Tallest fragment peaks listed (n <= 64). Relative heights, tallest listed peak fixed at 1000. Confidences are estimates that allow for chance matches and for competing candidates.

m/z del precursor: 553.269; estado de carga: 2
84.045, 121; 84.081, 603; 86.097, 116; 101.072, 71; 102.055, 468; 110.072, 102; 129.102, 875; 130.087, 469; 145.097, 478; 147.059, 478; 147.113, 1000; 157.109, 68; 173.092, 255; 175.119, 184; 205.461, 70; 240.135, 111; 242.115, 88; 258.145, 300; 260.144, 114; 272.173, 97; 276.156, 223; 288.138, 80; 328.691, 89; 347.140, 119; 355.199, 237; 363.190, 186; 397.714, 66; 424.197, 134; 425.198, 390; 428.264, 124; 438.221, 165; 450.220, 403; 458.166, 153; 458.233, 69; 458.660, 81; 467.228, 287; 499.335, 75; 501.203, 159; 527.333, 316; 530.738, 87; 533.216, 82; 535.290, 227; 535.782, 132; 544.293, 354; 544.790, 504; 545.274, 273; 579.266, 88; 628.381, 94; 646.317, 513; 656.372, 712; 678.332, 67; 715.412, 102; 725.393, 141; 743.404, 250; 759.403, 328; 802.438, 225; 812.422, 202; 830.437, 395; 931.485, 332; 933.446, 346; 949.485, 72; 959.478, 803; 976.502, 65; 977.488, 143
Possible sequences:
1) TAC(pam)LTSSSHK (confidence 90%)
Modified residues: propionamide on C3
Molecular formula: C44H76N14O17S
Monoisotopic mass: 1104.5234 Da
Backbone bonds with an ion: 6 of 9
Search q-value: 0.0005
From protein: UPF0688 protein C1orf174 (C1orf174, Q8IYL3)
Location: 40-49
Neutral mass: 1104.523 Da
Ions assigned: 84.08 imm K-NH3; 86.10 imm L/I; 110.07 imm H; 129.10 y1-H2O; 130.09 y1-NH3; 145.10 a2; 147.11 y1; 173.09 b2; 347.14 b3; 458.23 y4; 467.23 y8++; 545.27 y5; 646.32 y6; 759.40 y7; 933.45 y8

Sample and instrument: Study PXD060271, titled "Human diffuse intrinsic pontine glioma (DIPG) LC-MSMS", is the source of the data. Organism of origin: Homo sapiens. Conditions of this sample: material: cells; extract: anti-Flag immunoprecipitation. Proteins were digested with trypsin. Peptides were fragmented with HCD and the spectra were recorded on Q Exactive HF.